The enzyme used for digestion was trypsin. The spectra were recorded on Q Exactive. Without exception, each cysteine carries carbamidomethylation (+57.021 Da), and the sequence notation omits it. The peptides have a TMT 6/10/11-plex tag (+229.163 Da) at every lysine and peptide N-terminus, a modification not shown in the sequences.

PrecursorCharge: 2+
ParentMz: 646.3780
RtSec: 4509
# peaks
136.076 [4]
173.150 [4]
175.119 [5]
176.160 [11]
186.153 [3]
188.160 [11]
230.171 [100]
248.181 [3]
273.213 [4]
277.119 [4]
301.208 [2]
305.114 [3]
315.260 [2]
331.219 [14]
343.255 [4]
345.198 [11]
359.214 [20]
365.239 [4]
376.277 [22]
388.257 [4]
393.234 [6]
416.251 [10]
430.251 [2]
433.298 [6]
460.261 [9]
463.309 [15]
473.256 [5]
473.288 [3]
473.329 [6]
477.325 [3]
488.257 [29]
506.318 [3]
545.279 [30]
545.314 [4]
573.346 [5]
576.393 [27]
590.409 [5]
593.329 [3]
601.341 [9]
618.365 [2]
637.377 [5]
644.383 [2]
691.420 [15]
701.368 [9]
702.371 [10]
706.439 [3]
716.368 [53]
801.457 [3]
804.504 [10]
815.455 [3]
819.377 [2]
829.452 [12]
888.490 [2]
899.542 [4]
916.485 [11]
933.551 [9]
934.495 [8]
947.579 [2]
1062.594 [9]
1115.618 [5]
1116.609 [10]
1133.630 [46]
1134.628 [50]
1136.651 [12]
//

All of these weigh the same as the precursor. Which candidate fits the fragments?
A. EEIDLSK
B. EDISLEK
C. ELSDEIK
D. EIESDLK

Answer A: EEIDLSK. Count the b and y ions that match: 12 for A, 4 for B, 4 for C and 6 for D.

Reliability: 99%
Peak assignments: 230.171 tag ion, 331.219 a1+, 359.214 b1+, 376.277 y1+, 460.261 a2+, 463.309 y2+, 488.257 b2+, 573.346 a3+, 576.393 y3+, 601.341 b3+, 637.377 p-H2O++, 691.420 y4+, 716.368 b4+, 801.457 a5+, 804.504 y5+, 829.452 b5+, 888.490 a6+, 916.485 b6+, 933.551 y6+